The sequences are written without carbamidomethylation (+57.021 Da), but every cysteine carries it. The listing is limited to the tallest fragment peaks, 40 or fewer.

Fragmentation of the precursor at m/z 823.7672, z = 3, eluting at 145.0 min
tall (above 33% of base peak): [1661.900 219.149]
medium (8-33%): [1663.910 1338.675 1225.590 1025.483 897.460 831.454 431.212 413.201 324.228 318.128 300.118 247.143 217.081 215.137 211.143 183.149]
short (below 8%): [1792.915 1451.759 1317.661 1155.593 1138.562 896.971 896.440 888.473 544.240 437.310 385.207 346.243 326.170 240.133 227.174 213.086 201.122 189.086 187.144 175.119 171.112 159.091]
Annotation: 346.243 y3+, 896.440 y7+, 1025.483 y8+, 1138.562 y9+, 1225.590 y10+, 1338.675 y11+, 1451.759 y12+, 1661.900 y14+, 831.454 y14++, 1792.915 y15+, 896.971 y15++, 247.143 b2+, 201.122 y2-NH3+, 219.149 a2+, 183.149 internal PL-CO, 187.144 internal TL-CO, 189.086 internal SE-CO, 211.143 internal PL, 215.137 internal TL, 217.081 internal SE, 227.174 internal LI, 300.118 internal SET-H2O, 318.128 internal SET, 324.228 internal PLI, 431.212 internal SETL, 437.310 internal PLIL
Call: FVSETLMPLILSLEEEYEKAK (confidence 99%)
Calculated monoisotopic mass: 2468.2760 Da
Error: +1.5 ppm
Protein match: Tryptophan synthase beta chain (trpB, Q5LV94)
Location: 26-46
Species: Ruegeria pomeroyi
Observed mass: 2468.280 Da

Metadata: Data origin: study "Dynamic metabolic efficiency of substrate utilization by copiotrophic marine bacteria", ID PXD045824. Species in the dataset: Alteromonas macleodii and Ruegeria pomeroyi DSS-3. Sample conditions: strain: DSS-3; material: cells; medium: glucose + acetate. enzyme=trypsin. Which instrument? Orbitrap Fusion.